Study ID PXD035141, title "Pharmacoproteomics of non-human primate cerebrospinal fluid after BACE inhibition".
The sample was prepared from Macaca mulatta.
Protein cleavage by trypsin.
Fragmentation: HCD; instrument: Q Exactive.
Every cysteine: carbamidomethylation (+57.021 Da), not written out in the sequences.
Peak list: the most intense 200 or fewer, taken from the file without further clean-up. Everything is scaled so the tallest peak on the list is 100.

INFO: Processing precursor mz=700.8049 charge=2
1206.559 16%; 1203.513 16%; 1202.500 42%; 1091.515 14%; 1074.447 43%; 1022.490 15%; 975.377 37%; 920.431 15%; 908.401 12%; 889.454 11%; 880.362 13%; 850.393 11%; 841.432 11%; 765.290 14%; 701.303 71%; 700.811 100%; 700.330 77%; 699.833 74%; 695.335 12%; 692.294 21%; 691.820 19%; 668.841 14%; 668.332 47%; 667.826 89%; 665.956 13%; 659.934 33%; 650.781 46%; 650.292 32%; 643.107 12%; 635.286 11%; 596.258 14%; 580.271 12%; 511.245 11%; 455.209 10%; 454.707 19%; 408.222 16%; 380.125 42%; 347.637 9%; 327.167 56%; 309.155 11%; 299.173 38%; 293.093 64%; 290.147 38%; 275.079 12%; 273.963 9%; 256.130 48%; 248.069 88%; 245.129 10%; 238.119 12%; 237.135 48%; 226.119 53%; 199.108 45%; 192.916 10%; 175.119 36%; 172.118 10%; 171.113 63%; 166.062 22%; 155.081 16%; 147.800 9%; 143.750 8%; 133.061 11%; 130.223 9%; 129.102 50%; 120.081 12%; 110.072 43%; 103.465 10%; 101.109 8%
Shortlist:
- TPGAVNACHISCN	near certain, 99%
Molecular formula: C55H89N19O20S2
Calculated monoisotopic mass: 1399.5973 Da
Mass error: -1.4 ppm
Share of listed intensity explained: 49%
Bond coverage: 8 of 12
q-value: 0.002
Specificity: one end was not made by the enzyme
Peak assignments: 133.061 [y1], 293.093 [y2], 380.125 [y3], 975.377 [y8], 1074.447 [y9], 1202.500 [y11], 199.108 [b2], 256.130 [b3], 327.167 [b4], 908.401 [b9], 454.707 [b9++], 511.245 [b10++], 275.079 [y2-H2O], 238.119 [b3-H2O], 309.155 [b4-H2O], 408.222 [b5-H2O], 171.113 [a2], 299.173 [a4], 692.294 [precursor-NH3++], 700.811 [precursor++], 155.081 [PG internal], 226.119 [PGA internal], 248.069 [SC internal], 110.072 [H immonium], 172.118 [a2 isotope], 455.209 [b9++ isotope], 1203.513 [y11 isotope]